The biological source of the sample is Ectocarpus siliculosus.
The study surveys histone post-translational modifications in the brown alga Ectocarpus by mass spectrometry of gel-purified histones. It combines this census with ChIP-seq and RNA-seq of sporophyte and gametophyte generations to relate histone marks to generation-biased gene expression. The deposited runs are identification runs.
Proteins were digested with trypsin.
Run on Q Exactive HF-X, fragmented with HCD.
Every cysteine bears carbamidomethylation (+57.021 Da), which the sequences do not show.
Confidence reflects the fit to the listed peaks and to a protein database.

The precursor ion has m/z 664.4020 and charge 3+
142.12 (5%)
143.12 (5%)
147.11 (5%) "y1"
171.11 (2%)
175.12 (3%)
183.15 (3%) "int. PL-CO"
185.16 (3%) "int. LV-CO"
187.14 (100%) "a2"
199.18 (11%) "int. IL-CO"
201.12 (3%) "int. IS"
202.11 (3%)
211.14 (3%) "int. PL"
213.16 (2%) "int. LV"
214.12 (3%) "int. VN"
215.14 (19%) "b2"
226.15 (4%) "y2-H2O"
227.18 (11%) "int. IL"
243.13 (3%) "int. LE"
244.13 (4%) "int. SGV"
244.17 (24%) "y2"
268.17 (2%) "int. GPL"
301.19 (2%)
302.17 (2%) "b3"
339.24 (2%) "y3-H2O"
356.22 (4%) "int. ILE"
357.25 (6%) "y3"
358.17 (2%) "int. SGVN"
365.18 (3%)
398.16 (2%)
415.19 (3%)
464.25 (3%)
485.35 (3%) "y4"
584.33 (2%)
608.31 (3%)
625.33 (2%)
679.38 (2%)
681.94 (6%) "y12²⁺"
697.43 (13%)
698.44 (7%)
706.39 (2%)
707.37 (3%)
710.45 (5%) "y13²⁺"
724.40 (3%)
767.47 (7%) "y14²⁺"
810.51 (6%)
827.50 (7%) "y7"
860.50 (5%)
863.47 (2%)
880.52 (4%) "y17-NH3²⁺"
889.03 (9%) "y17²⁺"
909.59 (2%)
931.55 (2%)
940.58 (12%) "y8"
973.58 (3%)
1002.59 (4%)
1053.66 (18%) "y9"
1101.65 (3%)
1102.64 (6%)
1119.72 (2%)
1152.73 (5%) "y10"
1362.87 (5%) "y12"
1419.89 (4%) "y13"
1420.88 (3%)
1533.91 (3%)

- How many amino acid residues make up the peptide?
  Its length is 19 residues.

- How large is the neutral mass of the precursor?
  1990.184 Da, which is the difference m/z − 1.00728 multiplied by 3.

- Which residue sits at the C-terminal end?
  Lysine, symbol K.

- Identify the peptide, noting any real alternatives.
  TISGVNGPLVILENVKLPK 0.99

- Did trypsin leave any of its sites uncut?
  1 skipped, after K16.

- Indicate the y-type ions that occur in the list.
  y1, y2, y3, y4, y7, y8, y9, y10, y12, y13, y14 and y17.

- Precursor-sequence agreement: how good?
  Against the calculated m/z of 664.4015, the error is +0.8 ppm.